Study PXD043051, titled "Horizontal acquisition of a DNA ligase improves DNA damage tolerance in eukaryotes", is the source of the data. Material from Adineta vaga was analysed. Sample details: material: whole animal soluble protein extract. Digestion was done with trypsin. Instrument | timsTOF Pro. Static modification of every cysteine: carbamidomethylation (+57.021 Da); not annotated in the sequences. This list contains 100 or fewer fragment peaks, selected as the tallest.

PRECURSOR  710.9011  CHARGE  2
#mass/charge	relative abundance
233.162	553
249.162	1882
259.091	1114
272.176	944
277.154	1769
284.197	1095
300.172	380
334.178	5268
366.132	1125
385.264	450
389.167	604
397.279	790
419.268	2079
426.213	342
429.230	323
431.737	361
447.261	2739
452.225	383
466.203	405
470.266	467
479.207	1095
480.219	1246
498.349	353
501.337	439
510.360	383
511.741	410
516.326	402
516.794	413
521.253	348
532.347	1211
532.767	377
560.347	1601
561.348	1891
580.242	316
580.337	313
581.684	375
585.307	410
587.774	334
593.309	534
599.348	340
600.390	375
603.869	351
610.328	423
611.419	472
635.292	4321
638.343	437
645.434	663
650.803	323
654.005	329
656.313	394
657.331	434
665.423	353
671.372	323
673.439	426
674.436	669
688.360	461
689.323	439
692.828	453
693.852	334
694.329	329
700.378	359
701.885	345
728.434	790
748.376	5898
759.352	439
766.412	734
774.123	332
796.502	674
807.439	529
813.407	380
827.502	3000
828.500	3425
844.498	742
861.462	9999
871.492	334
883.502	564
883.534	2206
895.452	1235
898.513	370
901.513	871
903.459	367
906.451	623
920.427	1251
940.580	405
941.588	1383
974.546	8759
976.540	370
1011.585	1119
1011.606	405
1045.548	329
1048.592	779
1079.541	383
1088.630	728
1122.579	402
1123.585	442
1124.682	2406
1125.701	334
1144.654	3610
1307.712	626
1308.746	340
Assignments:
  861.462 y7
  974.546 y8
  748.376 y6
  334.178 b3
  635.292 y5
  1144.654 y10
  447.261 b4
  883.534 b8-NH3
  419.268 a4
  249.162 a2
  277.154 b2
  560.347 b5
  532.347 a5
  284.197 int(GLI)
  397.279 int(GLIL)
  645.434 a6
  1307.712 y11
  673.439 b6
  521.253 y4
  701.885 precursor-H2O 2+
Best candidate: IYGLILINCVSR
Probability: 99%
Other possibilities: nothing close
PTMs: only the fixed ones
Calculated monoisotopic mass: 1419.7908 Da
Intensity explained: 52%
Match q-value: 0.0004
Precursor neutral mass: 1419.788 Da